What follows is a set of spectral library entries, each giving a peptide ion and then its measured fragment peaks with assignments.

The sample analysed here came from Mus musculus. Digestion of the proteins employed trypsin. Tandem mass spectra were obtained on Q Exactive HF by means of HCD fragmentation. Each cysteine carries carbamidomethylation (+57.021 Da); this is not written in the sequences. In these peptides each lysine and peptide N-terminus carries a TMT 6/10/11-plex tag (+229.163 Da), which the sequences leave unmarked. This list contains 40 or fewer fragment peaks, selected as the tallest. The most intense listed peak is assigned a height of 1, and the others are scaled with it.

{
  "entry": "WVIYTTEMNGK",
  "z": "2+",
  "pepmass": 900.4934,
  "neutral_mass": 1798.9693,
  "mz_values": [136.076, 173.150, 175.156, 176.160, 186.153, 188.160, 229.167, 229.186, 230.170, 230.176, 248.181, 301.422, 376.275, 388.254, 415.266, 416.249, 433.297, 487.323, 513.287, 515.318, 521.292, 530.314, 547.340, 600.407, 628.402, 649.424, 677.418, 678.381, 763.471, 791.466, 807.424, 840.482, 892.513, 908.472, 911.519, 975.550, 1009.519, 1122.602, 1172.582, 1285.665],
  "intensity_values": [0.02, 0.06, 0.03, 0.06, 0.05, 0.08, 0.02, 0.02, 1.00, 0.08, 0.02, 0.02, 0.11, 0.18, 0.02, 0.55, 0.12, 0.10, 0.02, 0.41, 0.02, 0.02, 0.11, 0.04, 0.22, 0.03, 0.03, 0.10, 0.03, 0.09, 0.05, 0.02, 0.04, 0.06, 0.02, 0.02, 0.06, 0.03, 0.07, 0.03],
  "label": ["Y immonium", "", "", "", "", "", "", "", "whole tag", "", "", "", "y1", "a1", "", "b1", "y2", "a2", "", "b2", "", "y3-NH3", "y3", "a3", "b3", "", "", "y4", "a4", "b4", "y5", "", "b5", "y6", "", "b6-H2O", "y7", "b7", "y8", "y9"]
}
Probability: 0.99

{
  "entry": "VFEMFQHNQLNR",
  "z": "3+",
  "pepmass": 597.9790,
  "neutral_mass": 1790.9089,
  "mz_values": [120.081, 136.076, 158.093, 173.150, 175.119, 221.103, 230.170, 243.109, 248.181, 252.109, 255.109, 272.135, 277.119, 301.243, 301.423, 301.434, 315.259, 329.238, 343.254, 363.140, 376.276, 402.246, 476.307, 530.304, 547.343, 566.341, 577.355, 588.357, 605.350, 614.289, 627.320, 644.348, 660.427, 708.395, 725.877, 736.390, 781.405, 789.424, 892.438, 977.552],
  "intensity_values": [1.00, 0.09, 0.15, 0.05, 0.62, 0.11, 0.78, 0.10, 0.64, 0.11, 0.05, 0.14, 0.04, 0.19, 0.28, 0.07, 0.14, 0.36, 0.12, 0.04, 0.14, 0.05, 0.20, 0.09, 0.05, 0.16, 0.16, 0.10, 0.80, 0.09, 0.11, 0.29, 0.10, 0.12, 0.08, 0.33, 0.14, 0.08, 0.05, 0.09],
  "label": ["F immonium", "", "y1-NH3", "", "y1", "", "whole tag", "internal NQ", "", "internal HN", "", "y2-NH3", "internal FE", "a1", "", "", "", "b1", "", "", "", "y3", "b2", "y4", "", "", "a3", "", "b3", "", "y5-NH3", "y5", "", "a4", "", "b4", "y6", "", "y7-NH3", ""]
}
Probability: 0.99

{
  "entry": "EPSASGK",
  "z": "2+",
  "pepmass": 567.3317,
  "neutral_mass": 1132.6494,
  "mz_values": [157.097, 167.082, 173.150, 175.156, 176.160, 185.092, 186.153, 188.160, 213.888, 230.170, 230.177, 238.119, 248.181, 301.425, 331.217, 359.212, 376.275, 433.297, 456.266, 520.330, 543.298, 558.847, 586.340, 591.367, 614.335, 617.325, 621.333, 678.399, 701.368, 757.441, 775.452, 776.400, 904.494, 975.533, 975.589, 976.531, 976.587, 978.594, 979.539, 979.595],
  "intensity_values": [0.03, 0.03, 0.07, 0.04, 0.08, 0.04, 0.06, 0.10, 0.04, 1.00, 0.12, 0.03, 0.11, 0.03, 0.51, 0.50, 0.10, 0.13, 0.03, 0.16, 0.05, 0.03, 0.03, 0.13, 0.05, 0.06, 0.05, 0.12, 0.04, 0.03, 0.59, 0.04, 0.04, 0.09, 0.04, 0.10, 0.04, 0.03, 0.10, 0.03],
  "label": ["internal PS-CO", "internal PS-H2O", "", "", "", "internal PS", "", "", "", "whole tag", "", "", "", "", "a1", "b1", "y1", "y2", "b2", "y3", "b3", "", "a4", "y4", "b4", "", "", "y5", "b5", "y6-H2O", "y6", "", "", "", "", "", "", "", "", ""]
}
Probability: 0.99

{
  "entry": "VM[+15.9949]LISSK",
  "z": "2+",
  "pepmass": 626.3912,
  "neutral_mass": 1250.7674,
  "mz_values": [120.081, 136.076, 173.150, 175.119, 176.074, 176.160, 188.160, 221.103, 230.170, 230.176, 248.181, 248.187, 301.243, 301.426, 329.238, 340.139, 343.254, 350.194, 368.135, 376.275, 382.167, 412.275, 463.308, 476.274, 489.360, 525.360, 537.712, 550.340, 594.391, 638.444, 663.424, 732.215, 732.259, 732.293, 764.367, 776.507, 859.547, 958.615, 1029.650, 1030.646],
  "intensity_values": [0.07, 0.34, 0.07, 0.11, 0.26, 0.04, 0.03, 0.03, 1.00, 0.08, 0.51, 0.08, 0.44, 0.43, 0.17, 0.03, 0.03, 0.07, 0.03, 0.36, 0.08, 0.16, 0.12, 0.03, 0.17, 0.10, 0.07, 0.20, 0.13, 0.07, 0.10, 0.04, 0.08, 0.05, 0.04, 0.04, 0.13, 0.03, 0.09, 0.12],
  "label": ["", "", "", "", "", "", "", "", "whole tag", "", "", "", "a1", "", "b1", "", "", "", "", "y1", "", "b2-CH4SO", "y2", "b2", "", "b3-CH4SO", "", "y3", "parent-CH4SO 2+", "b4-CH4SO", "y4", "", "", "", "", "y5", "y6-CH4SO", "", "", ""]
}
Probability: 0.99